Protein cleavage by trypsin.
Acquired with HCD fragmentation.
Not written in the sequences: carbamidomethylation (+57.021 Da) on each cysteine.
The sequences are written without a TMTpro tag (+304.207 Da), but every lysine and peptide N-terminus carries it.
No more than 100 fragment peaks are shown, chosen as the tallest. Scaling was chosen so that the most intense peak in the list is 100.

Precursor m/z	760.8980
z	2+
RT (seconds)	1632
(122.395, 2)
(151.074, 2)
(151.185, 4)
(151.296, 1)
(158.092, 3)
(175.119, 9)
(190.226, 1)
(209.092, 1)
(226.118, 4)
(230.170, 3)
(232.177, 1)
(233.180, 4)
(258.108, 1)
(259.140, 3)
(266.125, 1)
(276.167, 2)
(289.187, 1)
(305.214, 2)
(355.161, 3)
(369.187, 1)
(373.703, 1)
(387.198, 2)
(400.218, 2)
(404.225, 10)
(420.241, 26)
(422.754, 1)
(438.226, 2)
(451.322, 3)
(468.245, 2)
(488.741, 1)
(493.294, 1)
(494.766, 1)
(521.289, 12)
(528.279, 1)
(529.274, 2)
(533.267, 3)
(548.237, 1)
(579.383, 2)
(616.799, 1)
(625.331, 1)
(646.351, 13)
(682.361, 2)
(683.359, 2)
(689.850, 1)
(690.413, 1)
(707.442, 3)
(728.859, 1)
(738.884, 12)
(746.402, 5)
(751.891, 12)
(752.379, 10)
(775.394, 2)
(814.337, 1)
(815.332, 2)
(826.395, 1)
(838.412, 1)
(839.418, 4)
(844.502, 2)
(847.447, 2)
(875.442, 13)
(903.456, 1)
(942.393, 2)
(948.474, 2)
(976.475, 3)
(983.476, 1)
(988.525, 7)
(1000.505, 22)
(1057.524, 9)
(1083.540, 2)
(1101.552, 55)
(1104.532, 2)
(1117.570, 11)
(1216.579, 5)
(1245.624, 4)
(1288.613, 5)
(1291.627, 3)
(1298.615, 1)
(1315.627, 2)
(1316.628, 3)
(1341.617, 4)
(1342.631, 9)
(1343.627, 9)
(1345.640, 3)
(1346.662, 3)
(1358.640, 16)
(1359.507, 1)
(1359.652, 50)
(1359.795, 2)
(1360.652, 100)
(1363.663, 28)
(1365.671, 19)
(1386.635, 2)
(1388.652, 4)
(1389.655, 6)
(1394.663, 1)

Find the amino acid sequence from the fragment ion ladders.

The uncharged mass of the precursor at m/z 760.8980 (2+) is 1519.781 Da.

Reading the y ions from the C-terminus, with water plus a proton (19.018) as the start:
y1 175.119: +156.101 = R
y2 276.167: +101.048 = T
y3 404.225: +128.058 = Q
y4 533.267: +129.042 = E
y5 646.351: +113.084 = L/I
y6 775.394: +129.043 = E
y7 903.456: +128.062 = Q
y8 1000.505: +97.049 = P
y9 1101.552: +101.047 = T
Spacing between the final y ion and MH+: 419.24 = D with the terminal +304.21

b series, read from the N-terminus, beginning at a proton (1.007):
b1 420.241: +419.234 = D with the terminal +304.21
b2 521.289: +101.048 = T
b4 746.402: +225.113 = a gap that could be P + Q
b5 875.442: +129.040 = E
b6 988.525: +113.083 = L/I
b7 1117.570: +129.045 = E
b8 1245.624: +128.054 = Q
Gap between the last b ion and the whole peptide (MH+, less water): 257.15 = a gap that could be R + T

The peptide matched here is DTPQELEQTR; its mass is calculated as 1519.780 Da. The mass differences alone cannot distinguish L from I.

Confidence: 0.99
Fragment annotation: [(175.119, "y1+"), (276.167, "y2+"), (404.225, "y3+"), (533.267, "y4+"), (646.351, "y5+"), (775.394, "y6+"), (903.456, "y7+"), (1000.505, "y8+"), (1101.552, "y9+"), (420.241, "b1+"), (521.289, "b2+"), (746.402, "b4+"), (875.442, "b5+"), (988.525, "b6+"), (1117.570, "b7+"), (1245.624, "b8+"), (158.092, "y1-NH3+"), (259.140, "y2-NH3+"), (387.198, "y3-NH3+"), (983.476, "y8-NH3+"), (1083.540, "y9-H2O+"), (493.294, "a2+"), (847.447, "a5+"), (751.891, "prec-H2O++"), (752.379, "prec-NH3++"), (355.161, "internal PQE"), (468.245, "internal PQEL"), (305.214, "intact tag")]